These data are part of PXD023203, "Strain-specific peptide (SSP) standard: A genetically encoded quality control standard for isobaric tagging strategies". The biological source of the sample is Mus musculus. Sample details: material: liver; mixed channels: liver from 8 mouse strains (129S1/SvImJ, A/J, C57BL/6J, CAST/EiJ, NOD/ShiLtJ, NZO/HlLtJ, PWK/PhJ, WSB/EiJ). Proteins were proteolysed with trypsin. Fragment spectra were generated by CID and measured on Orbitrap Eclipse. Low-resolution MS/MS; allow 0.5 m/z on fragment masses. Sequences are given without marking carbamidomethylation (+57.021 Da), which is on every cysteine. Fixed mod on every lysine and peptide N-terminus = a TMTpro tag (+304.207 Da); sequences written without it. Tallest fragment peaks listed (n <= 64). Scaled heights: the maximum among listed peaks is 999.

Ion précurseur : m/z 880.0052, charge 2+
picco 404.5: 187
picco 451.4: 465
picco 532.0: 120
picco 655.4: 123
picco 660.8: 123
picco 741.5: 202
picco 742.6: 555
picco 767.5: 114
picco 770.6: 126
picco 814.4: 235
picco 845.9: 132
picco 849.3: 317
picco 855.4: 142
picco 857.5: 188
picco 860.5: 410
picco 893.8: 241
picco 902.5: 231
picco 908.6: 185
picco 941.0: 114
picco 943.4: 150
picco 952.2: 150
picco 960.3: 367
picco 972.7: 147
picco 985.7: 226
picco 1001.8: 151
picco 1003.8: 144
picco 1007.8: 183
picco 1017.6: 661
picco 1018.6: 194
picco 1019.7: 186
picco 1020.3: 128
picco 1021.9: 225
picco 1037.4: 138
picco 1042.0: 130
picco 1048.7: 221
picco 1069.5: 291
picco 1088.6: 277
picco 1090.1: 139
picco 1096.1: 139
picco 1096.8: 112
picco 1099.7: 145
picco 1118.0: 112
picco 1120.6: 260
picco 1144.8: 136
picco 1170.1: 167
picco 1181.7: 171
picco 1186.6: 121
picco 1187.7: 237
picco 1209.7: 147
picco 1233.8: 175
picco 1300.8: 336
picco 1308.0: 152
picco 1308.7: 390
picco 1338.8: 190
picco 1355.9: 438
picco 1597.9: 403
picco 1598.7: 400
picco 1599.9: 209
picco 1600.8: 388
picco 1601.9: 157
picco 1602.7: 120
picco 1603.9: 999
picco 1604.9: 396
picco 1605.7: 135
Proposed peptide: VQQEIDAVIGQVR 99%
PTMs: only the fixed ones | Molecular formula: C70[13C]7H132N20[15N]2O24 | Intensity explained: 25% | Bonds covered: 7 of 12 | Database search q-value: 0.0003 | Stretches of unproven order: E4-I5, G10-R13
Identified fragments:
m/z 404.5: b1
m/z 742.6: y7
m/z 857.5: y8
m/z 902.5: b5
m/z 1017.6: b6
m/z 1018.6: b6 isotope
m/z 1088.6: b7
m/z 1099.7: y10
m/z 1187.7: b8
m/z 1209.7: y11-H2O
m/z 1300.8: b9
m/z 1338.8: y12-NH3
m/z 1355.9: y12